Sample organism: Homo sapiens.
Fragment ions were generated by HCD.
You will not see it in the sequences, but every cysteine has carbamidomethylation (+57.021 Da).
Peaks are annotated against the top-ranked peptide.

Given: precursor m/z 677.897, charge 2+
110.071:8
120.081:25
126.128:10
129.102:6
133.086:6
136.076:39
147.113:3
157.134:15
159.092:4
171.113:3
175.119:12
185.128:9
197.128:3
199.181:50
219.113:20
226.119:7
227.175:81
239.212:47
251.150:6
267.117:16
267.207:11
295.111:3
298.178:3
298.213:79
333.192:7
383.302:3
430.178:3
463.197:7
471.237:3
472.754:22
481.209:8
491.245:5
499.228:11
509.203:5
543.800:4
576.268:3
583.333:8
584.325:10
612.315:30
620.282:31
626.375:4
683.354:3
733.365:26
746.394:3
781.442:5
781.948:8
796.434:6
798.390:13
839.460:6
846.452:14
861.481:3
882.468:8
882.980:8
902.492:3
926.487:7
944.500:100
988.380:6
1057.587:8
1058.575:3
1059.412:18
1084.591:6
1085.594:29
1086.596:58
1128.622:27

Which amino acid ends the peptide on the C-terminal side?
K (lysine).

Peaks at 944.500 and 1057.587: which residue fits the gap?
The difference is 113.087, which corresponds to leucine or isoleucine (L/I), residue mass 113.084.

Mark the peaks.
110.071 (imm H) | 129.102 (y1-H2O+) | 136.076 (imm Y) | 147.113 (y1+) | 157.134 (internal LA-CO) | 159.092 (imm W) | 185.128 (internal LA) | 199.181 (a2+) | 227.175 (b2+) | 251.150 (internal HL) | 298.213 (b3+) | 333.192 (y2+) | 472.754 (y7++) | 499.228 (internal PTYH) | 583.333 (y4+) | 612.315 (internal PTYHL) | 746.394 (y5+) | 798.390 (internal PTYHLW) | 926.487 (y7-H2O+) | 944.500 (y7+) | 1057.587 (y8+) | 1128.622 (y9+)

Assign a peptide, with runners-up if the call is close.
- LLALPTYHLWK 99%

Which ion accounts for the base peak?
The signal at m/z 944.500 corresponds to y7+, namely the last 7 residues (PTYHLWK), charge 1+.